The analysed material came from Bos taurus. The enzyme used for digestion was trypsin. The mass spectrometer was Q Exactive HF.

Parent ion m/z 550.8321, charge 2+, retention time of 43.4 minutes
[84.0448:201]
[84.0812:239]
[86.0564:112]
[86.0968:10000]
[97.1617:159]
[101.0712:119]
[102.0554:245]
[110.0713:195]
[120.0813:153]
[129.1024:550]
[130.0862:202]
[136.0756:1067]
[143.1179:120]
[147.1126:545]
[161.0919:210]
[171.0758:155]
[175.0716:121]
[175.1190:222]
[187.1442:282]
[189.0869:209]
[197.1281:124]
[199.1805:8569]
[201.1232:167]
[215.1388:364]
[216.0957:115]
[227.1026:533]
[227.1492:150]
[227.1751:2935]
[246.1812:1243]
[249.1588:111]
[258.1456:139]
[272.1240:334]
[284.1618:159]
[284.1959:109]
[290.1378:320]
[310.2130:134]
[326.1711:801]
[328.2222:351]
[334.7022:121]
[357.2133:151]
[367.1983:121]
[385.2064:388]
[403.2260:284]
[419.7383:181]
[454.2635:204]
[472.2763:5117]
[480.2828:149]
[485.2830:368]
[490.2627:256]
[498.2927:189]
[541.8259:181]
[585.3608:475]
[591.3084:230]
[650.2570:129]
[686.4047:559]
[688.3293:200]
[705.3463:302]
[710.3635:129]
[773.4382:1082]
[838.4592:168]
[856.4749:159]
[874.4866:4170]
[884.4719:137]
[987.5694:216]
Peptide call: IITSTIPEVK (high, 99%)
Elemental formula: C50H89N11O16; Calculated monoisotopic mass: 1099.6489 Da; Precursor mass error: +0.7 ppm; From protein: Dimethylglycine dehydrogenase (DMGDH, F1MDJ6); Termini: one end was not made by the enzyme
Labelled peaks:
* 84.04 = immonium E-18
* 84.08 = immonium K-17
* 86.10 = immonium L/I
* 102.06 = immonium E
* 129.10 = y1-18
* 130.09 = y1-17
* 147.11 = y1
* 161.09 = internal-TS-28
* 171.08 = internal-TS-18
* 187.14 = internal-IT-28
* 189.09 = internal-TS
* 197.13 = internal-IT-18
* 199.18 = a2
* 215.14 = internal-IT
* 227.10 = internal-PE
* 227.18 = b2
* 246.18 = y2
* 310.21 = b3-18
* 326.17 = internal-PEV
* 328.22 = b3
* 334.70 = y6-18^2+
* 357.21 = y3-18
* 454.26 = y4-18
* 472.28 = y4
* 485.28 = y9-18^2+
* 498.29 = b5-18
* 541.83 = precursor-18^2+
* 585.36 = y5
* 686.40 = y6
* 773.44 = y7
* 856.47 = y8-18
* 874.49 = y8
* 987.57 = y9